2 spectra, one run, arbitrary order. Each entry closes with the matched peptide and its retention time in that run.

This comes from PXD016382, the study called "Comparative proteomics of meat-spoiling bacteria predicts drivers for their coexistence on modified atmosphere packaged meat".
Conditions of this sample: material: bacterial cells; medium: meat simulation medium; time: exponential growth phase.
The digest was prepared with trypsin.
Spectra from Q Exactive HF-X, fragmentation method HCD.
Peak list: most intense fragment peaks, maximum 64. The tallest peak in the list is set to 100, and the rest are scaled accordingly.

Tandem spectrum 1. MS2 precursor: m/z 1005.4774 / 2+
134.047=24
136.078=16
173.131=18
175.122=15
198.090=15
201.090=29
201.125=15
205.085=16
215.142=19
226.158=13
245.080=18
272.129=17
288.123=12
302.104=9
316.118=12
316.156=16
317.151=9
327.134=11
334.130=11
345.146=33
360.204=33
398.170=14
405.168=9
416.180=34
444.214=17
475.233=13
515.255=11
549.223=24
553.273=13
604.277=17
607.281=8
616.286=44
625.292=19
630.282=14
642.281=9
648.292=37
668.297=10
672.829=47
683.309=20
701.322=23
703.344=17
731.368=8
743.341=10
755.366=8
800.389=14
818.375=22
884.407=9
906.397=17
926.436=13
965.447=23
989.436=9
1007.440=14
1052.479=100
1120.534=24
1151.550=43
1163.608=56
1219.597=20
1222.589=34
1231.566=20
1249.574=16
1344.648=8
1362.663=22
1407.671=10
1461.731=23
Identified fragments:
* 134.047 = y1 +D
* 205.085 = y2 +A
* 334.130 = y3 +E
* 405.168 = y4 +A
* 549.223 = y6 +GS
* 648.292 = y7 +V
* 755.366 = b7
* 884.407 = b8 +E
* 1249.574 = b11 +TYT
* 625.292 = b11^2+
* 1362.663 = b12 +I
* 1461.731 = b13 +V
* 731.368 = b13^2+
* 316.118 = y3-18
* 630.282 = y7-18
* 1231.566 = b11-18
* 616.286 = b11-18^2+
* 1344.648 = b12-18
* 672.829 = b12-18^2+
* 215.142 = a2
* 272.129 = int AEA
* 288.123 = int SAE
* 345.146 = int GSAE
* 642.281 = int PKGDDE
* 136.078 = imm. Y
Plausible peptides:
- ELPKGDDETYTIVGSAEAD (99%)
RT (min): 45.6

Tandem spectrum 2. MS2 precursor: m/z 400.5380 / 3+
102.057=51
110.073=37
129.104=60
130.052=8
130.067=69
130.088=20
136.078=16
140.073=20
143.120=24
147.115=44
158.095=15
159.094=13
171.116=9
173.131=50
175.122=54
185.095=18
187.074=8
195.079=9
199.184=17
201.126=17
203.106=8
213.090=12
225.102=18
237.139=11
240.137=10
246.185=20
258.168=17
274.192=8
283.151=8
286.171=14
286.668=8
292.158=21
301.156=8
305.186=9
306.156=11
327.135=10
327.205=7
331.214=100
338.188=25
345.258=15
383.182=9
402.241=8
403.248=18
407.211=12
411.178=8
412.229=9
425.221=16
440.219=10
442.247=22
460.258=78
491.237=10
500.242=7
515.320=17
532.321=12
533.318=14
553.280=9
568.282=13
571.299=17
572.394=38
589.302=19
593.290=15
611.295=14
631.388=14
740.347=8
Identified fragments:
* 175.122 = y1 +R
* 274.192 = y2 +V
* 331.214 = y3 +G
* 460.258 = y4 +E
* 589.302 = y5 +E
* 500.242 = y8^2+ +HSW
* 201.126 = b2 +TV
* 338.188 = b3 +H
* 425.221 = b4 +S
* 306.156 = b5^2+ +W
* 740.347 = b6 +E
* 158.095 = y1-17
* 442.247 = y4-18
* 491.237 = y8-18^2+
* 407.211 = b4-18
* 593.290 = b5-18
* 173.131 = a2
* 187.074 = int EG
* 225.102 = int HS
* 237.139 = int VH
* 102.057 = imm. E
* 110.073 = imm. H
* 159.094 = imm. W
Plausible peptides:
- TVHSWEEGVR (99%)
RT (min): 32.5